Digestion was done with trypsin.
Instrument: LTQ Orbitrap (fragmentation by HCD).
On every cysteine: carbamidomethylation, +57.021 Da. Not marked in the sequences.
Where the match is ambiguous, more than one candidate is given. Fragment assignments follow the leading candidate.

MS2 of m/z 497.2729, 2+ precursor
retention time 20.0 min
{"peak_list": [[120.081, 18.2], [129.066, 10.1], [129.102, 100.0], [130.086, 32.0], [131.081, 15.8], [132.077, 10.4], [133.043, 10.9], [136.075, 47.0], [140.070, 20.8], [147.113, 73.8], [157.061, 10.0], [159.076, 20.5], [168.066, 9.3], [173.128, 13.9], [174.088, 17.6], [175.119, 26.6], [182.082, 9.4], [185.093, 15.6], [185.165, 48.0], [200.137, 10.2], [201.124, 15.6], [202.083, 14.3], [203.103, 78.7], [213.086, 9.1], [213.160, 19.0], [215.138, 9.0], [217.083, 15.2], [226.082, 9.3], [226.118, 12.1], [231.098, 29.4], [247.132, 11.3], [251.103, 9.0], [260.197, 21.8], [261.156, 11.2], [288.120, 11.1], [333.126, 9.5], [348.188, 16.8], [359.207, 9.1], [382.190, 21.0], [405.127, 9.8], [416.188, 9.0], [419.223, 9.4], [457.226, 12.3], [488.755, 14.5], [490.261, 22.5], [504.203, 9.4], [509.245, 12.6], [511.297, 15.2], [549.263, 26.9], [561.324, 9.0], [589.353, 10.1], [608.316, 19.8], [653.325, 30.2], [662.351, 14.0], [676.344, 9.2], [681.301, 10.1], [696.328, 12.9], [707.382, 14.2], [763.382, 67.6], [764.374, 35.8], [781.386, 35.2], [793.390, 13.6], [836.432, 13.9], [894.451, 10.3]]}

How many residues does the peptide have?
A total of 9 residues.

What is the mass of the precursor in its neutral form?
M = (m/z − 1.00728) × 2 = 992.531 Da.

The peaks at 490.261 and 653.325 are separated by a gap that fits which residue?
The difference is 163.064, which corresponds to tyrosine (Y), residue mass 163.063.

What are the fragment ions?
y1+ +K: 147.113
y2+ +N: 261.156
y3+ +S: 348.188
y4+ +A: 419.223
y5+ +A: 490.261
y6+ +Y: 653.325
y7+ +Q: 781.386
b2+ +VL: 213.160
y1-H2O+: 129.102
y1-NH3+: 130.086
y7-H2O+: 763.382
y7-H2O++: 382.190
a2+: 185.165
precursor-NH3++: 488.755
immonium Y: 136.075

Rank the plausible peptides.
VLQYAASNK [firm, 99%]

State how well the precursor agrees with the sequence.
Referenced to the computed m/z of 497.2718, the error is +2.2 ppm.

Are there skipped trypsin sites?
No site was missed.

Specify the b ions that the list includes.
b2.

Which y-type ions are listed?
y1, y2, y3, y4, y5, y6 and y7.